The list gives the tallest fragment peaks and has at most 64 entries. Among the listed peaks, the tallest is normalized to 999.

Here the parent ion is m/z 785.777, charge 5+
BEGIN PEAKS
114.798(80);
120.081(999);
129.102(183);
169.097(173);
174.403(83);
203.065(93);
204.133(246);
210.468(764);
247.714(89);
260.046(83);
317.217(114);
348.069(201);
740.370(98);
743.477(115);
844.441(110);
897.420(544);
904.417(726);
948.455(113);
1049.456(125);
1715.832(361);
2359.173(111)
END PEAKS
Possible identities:
1. GAQTASHM[Oxidation]IKPDLFFALDASPANDMSGDKNEFGQLGK	0.45
2. GAQTASHMIKPDLFFALDASPANDM[Oxidation]SGDKNEFGQLGK	0.15
The peaks do not settle the modification site.
Precursor neutral mass: 3923.849 Da
Assigned peaks for the first candidate: Imm-F 120.081 | y17 2+ 904.417 | y2 204.133 | y1-H2O 129.102 | y3 317.217

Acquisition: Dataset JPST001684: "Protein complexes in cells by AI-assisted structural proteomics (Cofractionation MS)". In terms of species, the sample is from Bacillus subtilis subsp. subtilis str. 168. The sample: strain: 168. The proteins had been digested by trypsin. MS used: Q Exactive.